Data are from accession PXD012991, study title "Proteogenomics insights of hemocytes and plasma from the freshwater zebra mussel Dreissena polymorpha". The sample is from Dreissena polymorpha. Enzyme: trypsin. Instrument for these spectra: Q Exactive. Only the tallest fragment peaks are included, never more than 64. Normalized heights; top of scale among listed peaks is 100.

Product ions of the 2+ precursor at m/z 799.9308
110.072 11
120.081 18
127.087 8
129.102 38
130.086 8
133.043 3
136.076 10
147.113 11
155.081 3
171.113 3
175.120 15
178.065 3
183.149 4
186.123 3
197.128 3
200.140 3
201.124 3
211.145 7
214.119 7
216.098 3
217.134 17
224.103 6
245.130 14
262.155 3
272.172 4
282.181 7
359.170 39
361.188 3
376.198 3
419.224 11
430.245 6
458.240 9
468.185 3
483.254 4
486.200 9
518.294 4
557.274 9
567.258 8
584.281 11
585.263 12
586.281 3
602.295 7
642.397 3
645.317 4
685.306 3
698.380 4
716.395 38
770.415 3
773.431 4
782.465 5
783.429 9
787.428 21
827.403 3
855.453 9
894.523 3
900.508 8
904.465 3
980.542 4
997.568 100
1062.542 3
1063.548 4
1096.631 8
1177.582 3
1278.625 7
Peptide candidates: {"GSPFNVPIAPTVNASK": "99%"}
Modifications: none | Molecular formula: C72H115N19O22 | Precursor error: +0.4 ppm | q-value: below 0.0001 | Protein match: Uncharacterized protein (DPMN_118122, A0A9D4JN80) | Location: 2664-2679 | Protein's organism: Dreissena polymorpha | Measured neutral mass: 1597.847 Da | Order not fixed by the main ion series: G1-N5, P10-T11, N13-S15
What each peak is:
immonium F 120.08
y1-H2O 129.10
y1-NH3 130.09
y1 147.11
internal-PI-CO 183.15
internal-VP 197.13
internal-TV 201.12
internal-PI 211.15
a3 214.12
internal-PF-CO 217.13
b3-H2O 224.10
internal-PF 245.13
internal-PIA 282.18
internal-PFN 359.17
internal-FNV 361.19
y4 419.22
internal-PFNV 458.24
internal-PTVNA 483.25
b5-NH3 486.20
y5 518.29
b6-H2O 584.28
b6-NH3 585.26
b6 602.30
y7-H2O 698.38
y7 716.40
y8 787.43
y9 900.51
y10-NH3 980.54
y10 997.57
b11-H2O 1063.55
y11 1096.63